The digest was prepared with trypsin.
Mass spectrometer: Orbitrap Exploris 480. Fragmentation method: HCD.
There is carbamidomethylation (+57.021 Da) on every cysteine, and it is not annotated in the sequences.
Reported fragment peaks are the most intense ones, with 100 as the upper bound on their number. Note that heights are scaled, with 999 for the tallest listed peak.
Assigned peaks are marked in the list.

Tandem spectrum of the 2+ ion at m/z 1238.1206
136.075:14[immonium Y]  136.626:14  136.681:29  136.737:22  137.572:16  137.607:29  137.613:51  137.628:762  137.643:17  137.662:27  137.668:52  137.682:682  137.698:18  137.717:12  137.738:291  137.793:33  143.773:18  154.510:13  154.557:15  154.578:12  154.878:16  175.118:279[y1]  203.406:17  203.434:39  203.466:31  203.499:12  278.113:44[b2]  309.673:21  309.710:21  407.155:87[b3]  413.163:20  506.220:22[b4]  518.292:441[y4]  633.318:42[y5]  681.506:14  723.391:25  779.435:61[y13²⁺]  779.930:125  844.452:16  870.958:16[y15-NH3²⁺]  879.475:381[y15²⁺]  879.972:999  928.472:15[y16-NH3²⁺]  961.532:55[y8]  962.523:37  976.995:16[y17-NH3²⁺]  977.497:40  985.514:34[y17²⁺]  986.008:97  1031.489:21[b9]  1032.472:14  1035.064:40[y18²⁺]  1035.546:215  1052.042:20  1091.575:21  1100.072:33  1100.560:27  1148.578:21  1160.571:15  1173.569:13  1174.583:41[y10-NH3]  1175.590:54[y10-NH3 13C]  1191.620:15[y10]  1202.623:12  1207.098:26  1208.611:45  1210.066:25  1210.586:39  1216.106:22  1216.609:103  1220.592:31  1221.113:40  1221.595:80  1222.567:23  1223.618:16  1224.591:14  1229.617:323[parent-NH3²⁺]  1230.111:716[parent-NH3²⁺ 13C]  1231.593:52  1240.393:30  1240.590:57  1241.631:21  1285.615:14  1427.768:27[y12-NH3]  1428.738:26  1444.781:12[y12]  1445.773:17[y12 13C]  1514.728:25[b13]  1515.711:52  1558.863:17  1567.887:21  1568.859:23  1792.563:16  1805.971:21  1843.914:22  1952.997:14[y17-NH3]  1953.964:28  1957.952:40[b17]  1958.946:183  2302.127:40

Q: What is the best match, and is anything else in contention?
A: YNEVPDAELPRTESLKDTIER - 0.99

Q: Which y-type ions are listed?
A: y1, y4, y5, y8, y10, y12, y13, y15, y17 and y18.